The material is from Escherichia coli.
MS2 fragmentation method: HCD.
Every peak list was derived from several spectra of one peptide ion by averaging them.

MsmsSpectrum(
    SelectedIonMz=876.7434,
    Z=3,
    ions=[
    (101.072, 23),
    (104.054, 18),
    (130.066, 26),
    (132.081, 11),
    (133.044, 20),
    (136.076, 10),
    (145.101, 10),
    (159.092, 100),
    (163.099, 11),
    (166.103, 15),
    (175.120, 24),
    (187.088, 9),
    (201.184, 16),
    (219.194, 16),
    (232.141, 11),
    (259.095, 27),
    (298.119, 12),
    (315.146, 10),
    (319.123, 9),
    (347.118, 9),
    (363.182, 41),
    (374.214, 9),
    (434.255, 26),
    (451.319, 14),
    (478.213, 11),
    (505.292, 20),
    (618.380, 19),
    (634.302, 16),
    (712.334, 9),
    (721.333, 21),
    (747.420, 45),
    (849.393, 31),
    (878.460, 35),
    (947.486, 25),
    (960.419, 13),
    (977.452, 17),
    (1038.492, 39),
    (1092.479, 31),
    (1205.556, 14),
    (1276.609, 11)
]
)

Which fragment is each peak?
y1	175.120
y2	232.141
y3	363.182
y4	478.213
y6	634.302
y7	721.333
y9	849.393
y10	977.452
y11	1092.479
y12	1205.556
y13	1276.609
b1	434.255
b2	505.292
b3	618.380
b4	747.420
b5	878.460
b6	1038.492
y10-NH3	960.419
internal WQ	315.146
internal C[+57.0215]W-CO	319.123
internal C[+57.0215]W	347.118
Imm-Q	101.072
Imm-M	104.054
Imm-C(cam)	133.044
Imm-W	159.092

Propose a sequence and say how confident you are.
1) [+304.2054]-EALEMC[+57.0215]WQAIDQGASGVDMGR [99%]